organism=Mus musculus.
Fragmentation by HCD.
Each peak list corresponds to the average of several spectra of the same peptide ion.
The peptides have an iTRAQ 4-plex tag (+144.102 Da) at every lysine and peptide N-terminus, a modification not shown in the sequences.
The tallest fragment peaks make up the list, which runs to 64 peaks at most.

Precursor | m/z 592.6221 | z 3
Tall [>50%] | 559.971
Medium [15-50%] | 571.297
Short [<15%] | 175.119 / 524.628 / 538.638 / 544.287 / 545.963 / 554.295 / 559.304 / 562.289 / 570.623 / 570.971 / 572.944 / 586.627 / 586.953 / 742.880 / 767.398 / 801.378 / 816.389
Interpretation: M(ox)VTARKS(ph)YLS(ph)R
Confidence: unlikely
Runners-up: M(ox)VT(ph)ARKS(ph)YLSR - unlikely; M(ox)VT(ph)ARKSYLS(ph)R - unlikely; M(ox)VTARKS(ph)Y(ph)LSR - unlikely
The site of the modification is ambiguous.
Annotated peaks (best match): 175.119 is y1, 559.971 is parent-H3PO4+++, 571.297 is b7-NH3++, 586.627 is parent-H2O+++, 586.953 is parent-NH3+++, 742.880 is y10++, 801.378 is b10++